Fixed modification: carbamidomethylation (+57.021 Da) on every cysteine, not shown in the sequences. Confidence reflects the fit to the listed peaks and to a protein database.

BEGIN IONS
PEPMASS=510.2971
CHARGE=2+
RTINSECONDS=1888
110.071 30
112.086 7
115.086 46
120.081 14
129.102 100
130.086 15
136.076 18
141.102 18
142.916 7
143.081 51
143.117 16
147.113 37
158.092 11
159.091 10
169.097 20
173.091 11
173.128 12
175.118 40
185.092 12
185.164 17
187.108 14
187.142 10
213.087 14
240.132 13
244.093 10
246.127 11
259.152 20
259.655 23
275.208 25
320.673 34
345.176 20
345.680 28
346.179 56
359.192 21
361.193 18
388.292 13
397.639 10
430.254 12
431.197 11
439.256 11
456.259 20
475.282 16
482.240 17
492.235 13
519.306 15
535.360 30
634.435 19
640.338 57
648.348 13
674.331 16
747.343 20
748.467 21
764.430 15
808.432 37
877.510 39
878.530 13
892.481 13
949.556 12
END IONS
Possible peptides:
* AAENVFIKK	99%
PTMs: none
Molecular formula: C47H78N12O13
Calculated mass: 1018.5811 Da
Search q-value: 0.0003
Stretches of unproven order: none
Fragment matches: a2 115.086, F immonium 120.081, y1-H2O 129.102, y1-NH3 130.086, b2 143.081, y1 147.113, y2 275.208, y3 388.292, y7-H2O^2 430.254, y7^2 439.256, y4 535.360, y5 634.435, y6 748.467, y7 877.510

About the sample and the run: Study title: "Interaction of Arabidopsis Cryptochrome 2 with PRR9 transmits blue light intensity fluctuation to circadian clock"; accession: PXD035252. Species of origin: Arabidopsis thaliana. Sample conditions: genotype: PRR9:PRR9-GFP transgenic; material: seedlings; treatment: blue light 40 µmol m-2 s-1; time: 5 h blue light from ZT0 (ZT5); medium: MS medium with 3% sucrose; extract: GFP-Trap immunoprecipitation of PRR9-GFP, on-bead trypsin digest. Cleavage enzyme: trypsin. Instrument: Orbitrap Fusion Lumos; fragmentation: HCD.